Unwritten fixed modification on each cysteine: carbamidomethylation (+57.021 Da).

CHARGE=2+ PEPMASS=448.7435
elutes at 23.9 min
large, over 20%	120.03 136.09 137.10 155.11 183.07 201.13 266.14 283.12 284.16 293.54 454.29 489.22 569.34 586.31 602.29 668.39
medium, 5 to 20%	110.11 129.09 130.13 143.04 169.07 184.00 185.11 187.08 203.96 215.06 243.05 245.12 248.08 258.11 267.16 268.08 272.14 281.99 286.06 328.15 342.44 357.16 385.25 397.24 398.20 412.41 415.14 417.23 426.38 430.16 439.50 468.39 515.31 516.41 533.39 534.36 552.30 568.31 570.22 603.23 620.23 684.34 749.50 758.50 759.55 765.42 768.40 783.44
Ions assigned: y1 +K(+8) (155.11) | y2 +E (284.16) | y3 +L (397.24) | y4 +G (454.29) | y5 +D (569.34) | y6 +V (668.39) | b3 +EVV (328.15) | y2-H2O (266.14) | y5-NH3 (552.30) | a2 (201.13) | y5 isotope (570.22)
Likeliest peptide: EVVDGLEK(+8) - secure
Share of listed intensity explained: 31%
Protein match: Catechol O-methyltransferase (COMT, P21964)
Location: 252-259
Precursor neutral mass: 895.472 Da
Residues whose order the peaks leave open: E1-V2

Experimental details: The biological source of the sample is Homo sapiens. SILAC-labelled HEK293 Flp-In T-REx cells, siRNA knockdown for 72 h, equal lysate amounts mixed, urea lysis, reduction/alkylation, tryptic in-solution digestion; Vanquish Neo UHPLC coupled to Orbitrap Ascend Tribrid. Experimental condition: strain: HEK293 Flp-In T-REx; material: whole cell lysate; medium: SILAC DMEM high glucose with 10% dialyzed FBS; time: 72 h after siRNA transfection; silac mix: TRABD siRNA versus non-targeting siRNA. Protease: trypsin. Instrument: Orbitrap Ascend (fragmentation by HCD). Fragment masses are of low resolution, good to about 0.5 m/z.